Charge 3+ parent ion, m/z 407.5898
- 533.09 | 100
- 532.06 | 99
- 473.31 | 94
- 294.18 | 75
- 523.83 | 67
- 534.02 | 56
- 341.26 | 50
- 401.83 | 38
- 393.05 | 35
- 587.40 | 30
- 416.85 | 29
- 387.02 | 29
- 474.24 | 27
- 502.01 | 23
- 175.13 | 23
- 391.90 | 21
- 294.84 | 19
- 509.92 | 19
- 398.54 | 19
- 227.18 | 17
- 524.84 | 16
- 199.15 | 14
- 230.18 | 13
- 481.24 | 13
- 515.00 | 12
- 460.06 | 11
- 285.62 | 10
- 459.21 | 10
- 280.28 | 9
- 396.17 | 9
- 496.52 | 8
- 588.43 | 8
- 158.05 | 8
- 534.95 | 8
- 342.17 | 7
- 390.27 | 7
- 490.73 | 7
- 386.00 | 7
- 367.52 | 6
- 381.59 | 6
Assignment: [TMT6plex]-SGLFVLTVR
Conf.: 50%
Could also be: [TMT6plex]-HAPPGK[TMT6plex]R (5%)
Measured neutral mass: 1219.748 Da
Identified fragments, assuming the first: 158.05 = y_1-NH3, 175.13 = y_1, 294.18 = y_5 2+, 401.83 = precursor-H2O 3+, 515.00 = b_8-H2O 2+, 523.83 = b_8 2+, 587.40 = y_5, 588.43 = y_5 isotope

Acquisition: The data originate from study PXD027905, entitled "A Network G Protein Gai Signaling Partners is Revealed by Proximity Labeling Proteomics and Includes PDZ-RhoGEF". The sample comes from Homo sapiens. The protein sample was treated with trypsin for digestion. For these measurements the instrument was Orbitrap Fusion and fragmentation was done by CID. Expect fragment mass errors of up to 0.5 m/z.